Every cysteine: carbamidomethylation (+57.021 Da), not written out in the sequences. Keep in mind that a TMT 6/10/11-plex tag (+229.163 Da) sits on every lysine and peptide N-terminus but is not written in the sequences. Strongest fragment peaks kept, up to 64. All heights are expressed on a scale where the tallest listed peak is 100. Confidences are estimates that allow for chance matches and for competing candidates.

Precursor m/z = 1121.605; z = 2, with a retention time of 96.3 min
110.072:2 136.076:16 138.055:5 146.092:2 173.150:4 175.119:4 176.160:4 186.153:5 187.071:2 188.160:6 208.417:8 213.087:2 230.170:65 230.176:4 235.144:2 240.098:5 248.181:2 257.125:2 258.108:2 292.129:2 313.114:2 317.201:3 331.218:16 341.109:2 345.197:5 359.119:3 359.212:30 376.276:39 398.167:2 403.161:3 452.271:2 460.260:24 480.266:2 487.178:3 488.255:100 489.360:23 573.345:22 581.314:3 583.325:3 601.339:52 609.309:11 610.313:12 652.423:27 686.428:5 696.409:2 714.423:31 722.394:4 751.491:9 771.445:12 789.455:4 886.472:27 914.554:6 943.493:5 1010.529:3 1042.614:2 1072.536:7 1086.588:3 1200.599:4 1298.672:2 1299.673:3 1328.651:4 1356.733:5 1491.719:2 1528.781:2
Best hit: EEIIGN[+0.9840]GEQQYVYLK
Probability correct: 99%
Lower-ranked matches: nothing close
Mods: deamidation on N6
Share of listed intensity explained: 82%
Backbone bonds with an ion: 14 of 14
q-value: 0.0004
Protein: Endoribonuclease LACTB2 (LACTB2, Q53H82)
Species: Homo sapiens
Measured neutral mass: 2241.195 Da
Peak identities: b2 (488.26), intact tag (230.17), b3 (601.34), y1 (376.28), b4 (714.42), b1 (359.21), y3 (652.42), b6 (886.47), a2 (460.26), y2 (489.36), a3 (573.35), a1 (331.22), imm. Y (136.08), b5 (771.45), y4 (751.49), b8 (1072.54), y5 (914.55), y9 (1356.73), a4 (686.43), b7 (943.49), int. EQ-H2O (240.10), b10 (1328.65), b9 (1200.60), int. GN[+0.9840]GE (359.12), b3-H2O (583.33), int. QY (292.13), y11 (1528.78), int. QQ (257.13), b4-H2O (696.41), b11 (1491.72), int. GE (187.07), y6 (1042.61), int. EQ (258.11)

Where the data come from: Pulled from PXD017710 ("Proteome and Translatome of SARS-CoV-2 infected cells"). This one is from Homo sapiens. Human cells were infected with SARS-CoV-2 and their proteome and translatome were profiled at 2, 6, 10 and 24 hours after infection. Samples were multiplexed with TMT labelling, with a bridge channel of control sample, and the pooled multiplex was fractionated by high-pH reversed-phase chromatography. Digestion of the proteins employed trypsin. The fragmentation method was HCD, and the measurements were made on Q Exactive HF.